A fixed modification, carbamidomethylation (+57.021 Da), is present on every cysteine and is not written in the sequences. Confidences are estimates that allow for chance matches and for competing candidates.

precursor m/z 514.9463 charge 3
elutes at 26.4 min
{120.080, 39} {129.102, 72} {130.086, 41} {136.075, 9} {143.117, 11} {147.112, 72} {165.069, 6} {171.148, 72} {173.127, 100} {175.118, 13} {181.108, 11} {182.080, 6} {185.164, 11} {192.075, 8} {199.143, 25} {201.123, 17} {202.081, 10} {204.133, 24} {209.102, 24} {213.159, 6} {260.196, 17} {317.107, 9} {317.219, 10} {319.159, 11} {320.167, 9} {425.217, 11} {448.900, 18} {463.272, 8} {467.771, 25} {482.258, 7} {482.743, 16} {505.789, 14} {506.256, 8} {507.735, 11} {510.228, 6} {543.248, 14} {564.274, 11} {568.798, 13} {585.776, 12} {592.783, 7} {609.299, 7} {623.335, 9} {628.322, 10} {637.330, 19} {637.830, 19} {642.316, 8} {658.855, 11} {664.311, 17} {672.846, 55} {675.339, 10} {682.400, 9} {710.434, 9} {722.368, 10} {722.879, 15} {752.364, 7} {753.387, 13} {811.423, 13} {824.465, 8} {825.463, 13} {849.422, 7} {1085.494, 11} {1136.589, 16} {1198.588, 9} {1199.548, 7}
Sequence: VVAHSDEREFLLK (confidence 99%)
Mods: none | Chemical formula: C69H111N19O21 | Calculated monoisotopic mass: 1541.8202 Da | Backbone bonds with an ion: 7 of 12 | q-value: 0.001 | Observed mass: 1541.817 Da | Order not fixed by the main ion series: S5-D6, E7-F10
Peak identities: 147.112 is y1+, 260.196 is y2+, 467.771 is y7++, 1136.589 is y9+, 568.798 is y9++, 637.330 is y10++, 672.846 is y11++, 448.900 is y11+++, 199.143 is b2+, 609.299 is b6+, 585.776 is b10++, 642.316 is b11++, 129.102 is y1-H2O+, 130.086 is y1-NH3+, 628.322 is y10-H2O++, 171.148 is a2+, 120.080 is imm. F, 637.830 is y10++ 13C

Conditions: The sample originates from Caenorhabditis elegans. Recorded for this sample: material: embryos; treatment: heat stress (26 °C); extract: GFP-Trap immunoprecipitation. The proteins had been digested by trypsin. Mass spectrometer Orbitrap Exploris 480, fragmentation HCD.